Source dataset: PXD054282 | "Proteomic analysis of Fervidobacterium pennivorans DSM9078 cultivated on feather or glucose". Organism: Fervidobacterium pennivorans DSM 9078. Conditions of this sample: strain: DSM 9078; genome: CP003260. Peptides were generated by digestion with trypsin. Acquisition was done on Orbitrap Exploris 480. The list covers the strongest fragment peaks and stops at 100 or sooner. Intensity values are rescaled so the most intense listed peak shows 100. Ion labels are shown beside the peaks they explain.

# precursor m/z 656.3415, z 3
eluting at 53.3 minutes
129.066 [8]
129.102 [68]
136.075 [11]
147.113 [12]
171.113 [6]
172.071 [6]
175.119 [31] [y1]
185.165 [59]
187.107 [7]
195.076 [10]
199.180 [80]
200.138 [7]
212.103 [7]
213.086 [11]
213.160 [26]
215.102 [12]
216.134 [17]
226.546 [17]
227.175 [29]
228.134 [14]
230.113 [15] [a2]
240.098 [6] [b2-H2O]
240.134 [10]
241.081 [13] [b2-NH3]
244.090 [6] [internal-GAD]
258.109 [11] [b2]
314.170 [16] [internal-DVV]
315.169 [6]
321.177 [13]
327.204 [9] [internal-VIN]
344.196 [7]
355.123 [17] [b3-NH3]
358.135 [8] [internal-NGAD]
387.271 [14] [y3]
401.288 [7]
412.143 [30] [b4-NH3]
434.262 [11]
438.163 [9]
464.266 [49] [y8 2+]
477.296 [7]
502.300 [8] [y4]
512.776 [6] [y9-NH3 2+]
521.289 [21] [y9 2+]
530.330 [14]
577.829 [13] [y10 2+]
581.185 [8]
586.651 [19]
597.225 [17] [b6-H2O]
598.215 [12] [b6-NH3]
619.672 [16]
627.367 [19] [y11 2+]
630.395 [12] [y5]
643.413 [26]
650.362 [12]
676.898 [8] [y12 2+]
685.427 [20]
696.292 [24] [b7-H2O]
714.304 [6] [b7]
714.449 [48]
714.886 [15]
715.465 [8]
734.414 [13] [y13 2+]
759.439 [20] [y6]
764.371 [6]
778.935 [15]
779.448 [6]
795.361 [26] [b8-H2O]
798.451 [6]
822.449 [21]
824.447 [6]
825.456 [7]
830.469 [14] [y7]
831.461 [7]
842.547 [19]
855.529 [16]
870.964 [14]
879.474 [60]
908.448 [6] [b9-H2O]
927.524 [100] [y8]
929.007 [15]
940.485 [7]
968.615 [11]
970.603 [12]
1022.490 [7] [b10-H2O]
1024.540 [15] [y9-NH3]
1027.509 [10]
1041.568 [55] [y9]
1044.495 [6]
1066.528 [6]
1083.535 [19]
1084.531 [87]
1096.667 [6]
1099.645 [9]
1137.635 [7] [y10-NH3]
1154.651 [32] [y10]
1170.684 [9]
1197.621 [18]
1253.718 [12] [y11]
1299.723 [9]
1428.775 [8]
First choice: QENGADVVINPAEKDLVR
Match probability: 0.99
PTMs: none
Calculated mass: 1966.0120 Da
Error: -4.7 ppm
Bond coverage: 13 of 17
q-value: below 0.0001
Protein: Theronine dehydrogenase-like Zn-dependent dehydrogenase (Ferpe_1637, H9UDV2)
Location: 217-234
Order not shown by the fragments: Q1-E2, N3-A5, L16-V17